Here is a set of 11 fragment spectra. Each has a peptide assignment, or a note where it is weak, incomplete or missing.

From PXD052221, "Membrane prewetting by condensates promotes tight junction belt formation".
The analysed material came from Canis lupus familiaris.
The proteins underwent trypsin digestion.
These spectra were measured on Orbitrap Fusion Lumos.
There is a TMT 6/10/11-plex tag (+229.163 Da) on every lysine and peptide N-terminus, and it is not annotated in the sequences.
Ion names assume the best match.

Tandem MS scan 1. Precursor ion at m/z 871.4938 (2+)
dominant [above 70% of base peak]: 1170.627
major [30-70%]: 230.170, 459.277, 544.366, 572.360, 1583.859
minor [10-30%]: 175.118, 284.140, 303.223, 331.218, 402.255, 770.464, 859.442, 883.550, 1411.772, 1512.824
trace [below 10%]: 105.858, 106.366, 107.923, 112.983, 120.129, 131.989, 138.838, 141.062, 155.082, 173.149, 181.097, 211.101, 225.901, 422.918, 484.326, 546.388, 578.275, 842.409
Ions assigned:
y1: 175.118
whole tag: 230.170
int(PW): 284.140
a1: 303.223
b1: 331.218
b2: 402.255
b3: 459.277
a4: 544.366
b4: 572.360
b6: 770.464
y8-17: 842.409
y8: 859.442
b7: 883.550
y11: 1170.627
y14: 1411.772
Likeliest peptide: TAGIPTLPWSGSGLR
Probability correct: 0.99
Modifications: only the fixed ones
Cleavages seen: 7 of 14
Cleavage: one end was not made by the enzyme

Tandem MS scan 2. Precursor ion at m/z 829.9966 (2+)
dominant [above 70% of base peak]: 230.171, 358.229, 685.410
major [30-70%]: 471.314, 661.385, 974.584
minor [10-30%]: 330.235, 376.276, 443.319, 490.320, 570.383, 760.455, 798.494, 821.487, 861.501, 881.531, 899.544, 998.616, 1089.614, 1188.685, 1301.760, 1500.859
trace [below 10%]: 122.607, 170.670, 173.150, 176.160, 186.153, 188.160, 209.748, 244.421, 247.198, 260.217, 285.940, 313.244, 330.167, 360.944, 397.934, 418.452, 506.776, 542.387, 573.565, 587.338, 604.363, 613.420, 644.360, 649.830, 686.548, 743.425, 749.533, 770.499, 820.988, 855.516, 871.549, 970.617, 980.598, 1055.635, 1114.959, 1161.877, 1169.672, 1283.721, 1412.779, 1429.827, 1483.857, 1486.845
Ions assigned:
whole tag: 230.171
int(DLT): 330.167
a1: 330.235
b1: 358.229
y1: 376.276
a2: 443.319
b2: 471.314
y2: 490.320
a3: 542.387
b3: 570.383
y3-17: 587.338
y3: 604.363
y4-17: 644.360
y4: 661.385
b4: 685.410
y5-17: 743.425
y5: 760.455
a5: 770.499
b5: 798.494
precursor-18^2: 820.988
precursor-17^2: 821.487
y6: 861.501
a6: 871.549
b6-18: 881.531
b6: 899.544
a7: 970.617
y7: 974.584
b7-18: 980.598
b7: 998.616
b8: 1055.635
y8: 1089.614
b9: 1169.672
y9: 1188.685
b10: 1283.721
y10: 1301.760
Likeliest peptide: QIVDLTVGNNK
Probability correct: 0.99
Modifications: only the fixed ones
Cleavages seen: 10 of 10
Cleavage: one end was not made by the enzyme

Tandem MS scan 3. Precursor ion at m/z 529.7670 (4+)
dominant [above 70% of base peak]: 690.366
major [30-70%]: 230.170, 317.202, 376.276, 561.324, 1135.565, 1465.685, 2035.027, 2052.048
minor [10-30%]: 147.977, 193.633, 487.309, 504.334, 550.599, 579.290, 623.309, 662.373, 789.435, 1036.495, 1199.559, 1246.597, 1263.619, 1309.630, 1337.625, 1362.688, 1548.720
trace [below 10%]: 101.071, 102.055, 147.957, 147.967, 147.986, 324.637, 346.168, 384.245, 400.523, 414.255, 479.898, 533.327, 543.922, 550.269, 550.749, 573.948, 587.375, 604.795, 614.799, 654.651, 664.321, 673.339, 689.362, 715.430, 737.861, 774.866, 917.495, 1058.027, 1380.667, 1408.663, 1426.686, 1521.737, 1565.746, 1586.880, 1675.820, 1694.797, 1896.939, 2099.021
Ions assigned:
immonium Q: 101.071
immonium E: 102.055
whole tag: 230.170
b1: 317.202
y1: 376.276
b2: 414.255
y2-17: 487.309
y2: 504.334
a3: 533.327
y8^2: 550.749
b3: 561.324
y3-64: 587.375
a4: 662.373
b4: 690.366
y5-64: 715.430
b5: 789.435
b6: 917.495
y8-64: 1036.495
y9-64: 1135.565
y9: 1199.559
y10-64: 1263.619
a10: 1309.630
b10: 1337.625
y11-64: 1362.688
a11: 1380.667
b11: 1408.663
y11: 1426.686
b12: 1465.685
b13-64: 1548.720
Likeliest peptide: SPFEVQVGPEAGM(ox)QK + a calcium ion in place of two protons (+37.947 Da) (site open)
Probability correct: 0.85

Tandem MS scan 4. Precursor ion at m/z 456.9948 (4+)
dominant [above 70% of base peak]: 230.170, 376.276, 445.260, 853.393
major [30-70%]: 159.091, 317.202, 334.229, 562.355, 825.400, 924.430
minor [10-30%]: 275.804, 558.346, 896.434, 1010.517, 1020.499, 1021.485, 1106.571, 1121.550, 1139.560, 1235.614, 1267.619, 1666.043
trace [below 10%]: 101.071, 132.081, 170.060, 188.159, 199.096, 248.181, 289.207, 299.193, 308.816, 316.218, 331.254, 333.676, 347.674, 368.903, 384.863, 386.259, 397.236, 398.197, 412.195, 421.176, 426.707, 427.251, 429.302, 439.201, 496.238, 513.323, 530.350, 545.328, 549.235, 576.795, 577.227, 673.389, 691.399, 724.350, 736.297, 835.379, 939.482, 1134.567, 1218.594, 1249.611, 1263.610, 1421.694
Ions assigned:
immonium Q: 101.071
immonium W: 159.091
whole tag: 230.170
a1: 289.207
b1: 317.202
y1: 376.276
b2-18: 427.251
b2: 445.260
a3: 530.350
y2-17: 545.328
b3: 558.346
y2: 562.355
y3-18: 673.389
y3: 691.399
a5: 825.400
b5-18: 835.379
b5: 853.393
a6: 896.434
b6: 924.430
b7: 1021.485
a8: 1106.571
y7-18: 1121.550
b8: 1134.567
y7: 1139.560
a9: 1235.614
y8-18: 1249.611
b9: 1263.610
y8: 1267.619
Likeliest peptide: SQLQEAPLEWK with a calcium ion in place of two protons (+37.947 Da) (unlocalised)
Probability correct: 0.90

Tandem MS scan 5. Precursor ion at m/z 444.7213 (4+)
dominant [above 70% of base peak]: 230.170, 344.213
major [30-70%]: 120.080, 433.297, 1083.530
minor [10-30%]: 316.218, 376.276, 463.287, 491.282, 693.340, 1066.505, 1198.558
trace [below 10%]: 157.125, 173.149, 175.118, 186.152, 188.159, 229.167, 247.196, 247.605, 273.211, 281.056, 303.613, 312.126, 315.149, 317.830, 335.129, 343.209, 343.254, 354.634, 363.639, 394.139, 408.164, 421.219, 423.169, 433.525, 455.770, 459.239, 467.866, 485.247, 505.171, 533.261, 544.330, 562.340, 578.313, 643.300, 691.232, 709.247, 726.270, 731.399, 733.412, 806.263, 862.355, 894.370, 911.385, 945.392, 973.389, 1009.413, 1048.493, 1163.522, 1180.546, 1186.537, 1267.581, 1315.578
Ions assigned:
immonium F: 120.080
whole tag: 230.170
a1: 316.218
b1: 344.213
y1: 376.276
y5^2: 421.219
y2: 433.297
a2: 463.287
y6^2: 485.247
b2: 491.282
y7-18^2: 533.261
b3: 578.313
y9^2: 643.300
b4: 693.340
y7-17: 1066.505
y7: 1083.530
y8-18: 1180.546
y8: 1198.558
y9-18: 1267.581
Likeliest peptide: NFSDNQLQEGK + a calcium ion in place of two protons (+37.947 Da) (site open)
Probability correct: 0.90

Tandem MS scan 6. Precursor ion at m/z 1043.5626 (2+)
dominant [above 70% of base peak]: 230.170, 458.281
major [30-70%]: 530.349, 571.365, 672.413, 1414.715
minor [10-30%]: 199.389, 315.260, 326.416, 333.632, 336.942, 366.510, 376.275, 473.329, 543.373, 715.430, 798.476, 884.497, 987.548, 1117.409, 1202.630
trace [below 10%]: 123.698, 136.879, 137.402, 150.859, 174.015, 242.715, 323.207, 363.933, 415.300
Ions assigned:
whole tag: 230.170
a1: 315.260
y1: 376.275
b2: 458.281
y2: 473.329
y3: 530.349
a3: 543.373
b3: 571.365
b4: 672.413
y5: 715.430
b6: 884.497
y8: 987.548
y11: 1202.630
y13: 1414.715
Likeliest peptide: LDITPN(deam)SGATGNNAGPK
Probability correct: 0.90
Modifications: deamidation on N6
Cleavages seen: 9 of 16

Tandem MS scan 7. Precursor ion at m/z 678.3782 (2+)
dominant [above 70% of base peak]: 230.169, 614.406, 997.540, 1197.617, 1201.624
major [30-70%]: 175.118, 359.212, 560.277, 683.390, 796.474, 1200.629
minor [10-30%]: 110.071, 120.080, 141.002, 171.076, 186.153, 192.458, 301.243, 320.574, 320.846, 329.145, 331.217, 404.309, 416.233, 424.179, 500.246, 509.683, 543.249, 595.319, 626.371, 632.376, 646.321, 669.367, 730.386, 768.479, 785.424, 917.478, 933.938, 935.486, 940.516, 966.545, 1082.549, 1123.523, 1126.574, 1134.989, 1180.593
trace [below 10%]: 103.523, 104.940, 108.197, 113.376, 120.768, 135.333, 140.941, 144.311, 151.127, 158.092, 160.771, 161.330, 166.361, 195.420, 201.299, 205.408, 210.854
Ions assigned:
y1-17: 158.092
y1: 175.118
whole tag: 230.169
int(P(ox)GAS): 329.145
a1: 331.217
b1: 359.212
b2: 416.233
y6-17: 543.249
y6: 560.277
b4: 626.371
precursor-18^2: 669.367
b5: 683.390
y8: 730.386
a6: 768.479
b6: 796.474
y10: 940.516
b8: 966.545
y11: 997.540
Likeliest peptide: EGPLGLP(ox)GASGR
Probability correct: 0.70

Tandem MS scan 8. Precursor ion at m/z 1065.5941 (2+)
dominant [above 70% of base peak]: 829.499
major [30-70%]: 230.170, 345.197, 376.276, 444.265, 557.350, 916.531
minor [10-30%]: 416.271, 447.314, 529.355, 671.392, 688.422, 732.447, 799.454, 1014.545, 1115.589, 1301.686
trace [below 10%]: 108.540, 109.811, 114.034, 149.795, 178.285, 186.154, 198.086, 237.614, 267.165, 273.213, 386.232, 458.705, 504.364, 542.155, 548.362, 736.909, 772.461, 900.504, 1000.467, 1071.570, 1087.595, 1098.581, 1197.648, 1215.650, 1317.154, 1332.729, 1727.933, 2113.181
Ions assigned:
whole tag: 230.170
b1: 345.197
y1: 376.276
a2: 416.271
b2: 444.265
y2: 447.314
a3: 529.355
y3: 548.362
b3: 557.350
b4: 671.392
y5: 732.447
b5: 799.454
y6: 829.499
b6: 900.504
y7: 916.531
b7: 1014.545
a8: 1087.595
b8: 1115.589
b10: 1301.686
Likeliest peptide: DVLNQTNTVSPPSTAK
Probability correct: 0.99
Modifications: only the fixed ones
Cleavages seen: 14 of 15

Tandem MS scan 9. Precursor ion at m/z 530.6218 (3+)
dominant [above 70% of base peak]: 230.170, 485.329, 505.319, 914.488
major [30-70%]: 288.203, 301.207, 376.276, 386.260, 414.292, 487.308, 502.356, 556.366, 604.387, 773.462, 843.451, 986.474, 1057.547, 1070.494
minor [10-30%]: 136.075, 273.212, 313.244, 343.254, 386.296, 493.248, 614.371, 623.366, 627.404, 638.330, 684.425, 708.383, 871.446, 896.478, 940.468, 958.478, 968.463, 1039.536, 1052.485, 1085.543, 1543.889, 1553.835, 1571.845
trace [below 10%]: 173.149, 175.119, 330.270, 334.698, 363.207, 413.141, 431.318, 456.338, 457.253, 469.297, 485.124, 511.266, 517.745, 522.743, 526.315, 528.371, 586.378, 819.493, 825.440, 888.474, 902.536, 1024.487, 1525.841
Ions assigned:
immonium Y: 136.075
whole tag: 230.170
a1: 273.212
b1: 301.207
y1: 376.276
a2: 386.296
b2: 414.292
b3: 485.329
y2-18: 487.308
y2: 505.319
a4: 528.371
b4: 556.366
y3-18: 586.378
y3: 604.387
b5: 627.404
b6: 684.425
a8: 958.478
b8-18: 968.463
b8: 986.474
a9: 1057.547
b9: 1085.543
Likeliest peptide: ALAAAGYDVEK with an aluminium ion in place of three protons (+23.958 Da); the site is not settled
Probability correct: 0.90

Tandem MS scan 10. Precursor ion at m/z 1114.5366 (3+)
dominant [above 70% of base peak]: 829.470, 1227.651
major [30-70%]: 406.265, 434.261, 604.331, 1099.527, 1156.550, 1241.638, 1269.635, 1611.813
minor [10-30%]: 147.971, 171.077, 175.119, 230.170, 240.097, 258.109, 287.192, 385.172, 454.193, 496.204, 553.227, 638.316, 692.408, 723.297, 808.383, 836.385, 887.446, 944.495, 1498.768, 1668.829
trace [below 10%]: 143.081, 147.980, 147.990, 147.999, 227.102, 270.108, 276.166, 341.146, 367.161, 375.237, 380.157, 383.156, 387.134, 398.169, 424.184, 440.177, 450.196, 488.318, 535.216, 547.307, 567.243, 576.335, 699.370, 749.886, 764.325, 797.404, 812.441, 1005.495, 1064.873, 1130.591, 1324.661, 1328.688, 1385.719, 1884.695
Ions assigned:
int(P(ox)G-28): 143.081
int(P(ox)G): 171.077
y1: 175.119
int(P(ox)P(ox)): 227.102
whole tag: 230.170
int(P(ox)GS-18): 240.097
int(P(ox)GS): 258.109
int(GPD): 270.108
y2: 276.166
b1: 287.192
int(GP(ox)P(ox)G): 341.146
y3: 375.237
int(P(ox)GPD): 383.156
int(P(ox)P(ox)GT): 385.172
a2: 406.265
b2: 434.261
int(P(ox)GPDG): 440.177
int(P(ox)GP(ox)P(ox)G): 454.193
y4: 488.318
int(P(ox)P(ox)GPD): 496.204
b3: 547.307
int(P(ox)P(ox)GPDG): 553.227
a4: 576.335
b4: 604.331
y6: 692.408
b5-18: 699.370
y14^2: 749.886
y15-18^2: 797.404
y7-17: 812.441
y7: 829.470
b7: 887.446
y8: 944.495
b9: 1099.527
y10: 1130.591
b10: 1156.550
y11: 1227.651
a11: 1241.638
b11: 1269.635
y12: 1328.688
y13: 1385.719
y14: 1498.768
y15: 1611.813
y16: 1668.829
Likeliest peptide: GFP(ox)GP(ox)P(ox)GPDGLP(ox)GSM(ox)GP(ox)P(ox)GTPSVDHGFLVTR
Probability correct: 0.75

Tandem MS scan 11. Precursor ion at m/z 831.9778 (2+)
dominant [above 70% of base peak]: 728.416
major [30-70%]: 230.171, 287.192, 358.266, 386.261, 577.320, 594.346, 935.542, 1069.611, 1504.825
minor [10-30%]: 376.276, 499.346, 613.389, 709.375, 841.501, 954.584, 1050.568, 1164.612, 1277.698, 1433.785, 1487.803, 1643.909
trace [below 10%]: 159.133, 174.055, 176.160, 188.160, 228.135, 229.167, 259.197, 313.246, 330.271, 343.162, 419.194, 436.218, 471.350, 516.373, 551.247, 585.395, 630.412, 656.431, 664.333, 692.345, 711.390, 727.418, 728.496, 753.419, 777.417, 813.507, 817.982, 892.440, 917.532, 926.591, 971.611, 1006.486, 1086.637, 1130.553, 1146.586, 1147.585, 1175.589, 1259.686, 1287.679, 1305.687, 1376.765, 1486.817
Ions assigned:
int(IN): 228.135
whole tag: 230.171
a1: 259.197
b1: 287.192
int(IND): 343.162
a2: 358.266
y1: 376.276
b2: 386.261
a3: 471.350
b3: 499.346
y2-17: 577.320
a4: 585.395
y2: 594.346
b4: 613.389
y3-17: 692.345
y3: 709.375
b5-17: 711.390
b5: 728.416
a6: 813.507
b6: 841.501
y5-18: 917.532
a7: 926.591
y5: 935.542
b7: 954.584
y6: 1050.568
b8: 1069.611
y7-17: 1147.585
y7: 1164.612
y8-18: 1259.686
y8: 1277.698
b9: 1287.679
y9: 1376.765
Likeliest peptide: GVINDILDW(diox)K
Probability correct: 0.90
Modifications: dioxidation on W9
Cleavages seen: 9 of 9